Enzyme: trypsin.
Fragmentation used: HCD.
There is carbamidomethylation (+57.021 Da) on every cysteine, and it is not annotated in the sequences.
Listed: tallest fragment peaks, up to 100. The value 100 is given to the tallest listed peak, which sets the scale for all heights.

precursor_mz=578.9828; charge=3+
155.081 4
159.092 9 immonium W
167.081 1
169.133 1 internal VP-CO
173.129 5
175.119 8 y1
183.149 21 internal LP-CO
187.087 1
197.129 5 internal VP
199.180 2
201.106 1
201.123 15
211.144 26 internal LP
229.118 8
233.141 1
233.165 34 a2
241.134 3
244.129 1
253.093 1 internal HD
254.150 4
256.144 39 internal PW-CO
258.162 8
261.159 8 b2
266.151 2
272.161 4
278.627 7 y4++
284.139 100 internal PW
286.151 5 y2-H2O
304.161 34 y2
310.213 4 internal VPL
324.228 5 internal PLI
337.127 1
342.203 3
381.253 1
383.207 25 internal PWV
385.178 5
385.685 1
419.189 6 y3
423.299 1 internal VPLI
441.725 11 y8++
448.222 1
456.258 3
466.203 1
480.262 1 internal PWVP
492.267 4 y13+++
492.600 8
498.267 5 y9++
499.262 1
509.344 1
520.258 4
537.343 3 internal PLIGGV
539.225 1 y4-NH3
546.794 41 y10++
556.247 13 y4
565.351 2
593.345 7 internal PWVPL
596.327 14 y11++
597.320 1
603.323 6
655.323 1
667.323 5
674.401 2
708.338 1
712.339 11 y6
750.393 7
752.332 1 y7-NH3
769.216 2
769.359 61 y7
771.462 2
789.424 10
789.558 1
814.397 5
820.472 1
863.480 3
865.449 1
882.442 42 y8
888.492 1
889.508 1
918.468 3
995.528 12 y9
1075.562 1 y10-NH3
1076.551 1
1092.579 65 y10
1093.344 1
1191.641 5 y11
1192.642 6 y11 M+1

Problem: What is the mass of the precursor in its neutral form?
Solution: With 1.00728 as the proton mass, (m/z − 1.00728) × 3 = 1733.927 Da.

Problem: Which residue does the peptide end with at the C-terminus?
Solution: Arginine, symbol R.

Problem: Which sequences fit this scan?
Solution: FLPWVPLIGGVHDER
ID confidence: 0.99
Next best: none